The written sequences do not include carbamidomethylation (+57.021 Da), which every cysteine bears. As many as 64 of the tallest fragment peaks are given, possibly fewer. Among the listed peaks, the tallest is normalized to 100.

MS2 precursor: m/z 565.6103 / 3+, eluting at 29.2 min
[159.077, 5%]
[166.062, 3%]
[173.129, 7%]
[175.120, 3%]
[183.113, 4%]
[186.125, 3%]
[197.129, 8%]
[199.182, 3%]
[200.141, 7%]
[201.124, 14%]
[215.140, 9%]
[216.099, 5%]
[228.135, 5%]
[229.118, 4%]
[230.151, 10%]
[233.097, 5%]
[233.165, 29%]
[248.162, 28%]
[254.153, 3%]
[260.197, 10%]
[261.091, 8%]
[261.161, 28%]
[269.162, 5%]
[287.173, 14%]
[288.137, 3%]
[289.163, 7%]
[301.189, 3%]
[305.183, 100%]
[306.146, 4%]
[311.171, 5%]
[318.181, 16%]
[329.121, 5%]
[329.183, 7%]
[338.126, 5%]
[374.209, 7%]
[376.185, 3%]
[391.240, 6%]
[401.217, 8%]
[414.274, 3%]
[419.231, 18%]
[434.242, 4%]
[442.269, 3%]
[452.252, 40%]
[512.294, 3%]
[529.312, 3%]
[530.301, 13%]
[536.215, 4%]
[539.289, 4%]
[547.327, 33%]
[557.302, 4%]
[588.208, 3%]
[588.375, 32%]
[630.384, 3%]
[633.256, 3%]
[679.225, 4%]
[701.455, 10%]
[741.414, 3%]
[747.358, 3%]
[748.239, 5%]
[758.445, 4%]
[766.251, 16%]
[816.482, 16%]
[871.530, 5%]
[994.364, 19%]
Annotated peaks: 588.375 = y6 | 994.364 = b8 | 816.482 = y8 | 766.251 = b6 | 701.455 = y7 | 260.197 = y2 | 748.239 = b6-H2O | 679.225 = b5
Proposed sequence: KDDCCSLDIGGTLIK (probable)
Modified residues: only the fixed ones
Chemical formula: C69H119N19O26S2
Monoisotopic mass: 1693.8015 Da
Bonds covered: 6 of 14

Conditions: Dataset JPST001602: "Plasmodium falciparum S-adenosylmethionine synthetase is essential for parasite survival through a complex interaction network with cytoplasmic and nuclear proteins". Sample details: organism: Plasmodium falciparum; strain: NF54; extract: streptavidin pull-down of biotinylated proteins; method: nanoLC-MS/MS Orbitrap Exploris 480 DDA positive mode. The proteins had been digested by trypsin. MS2 fragmentation method: HCD.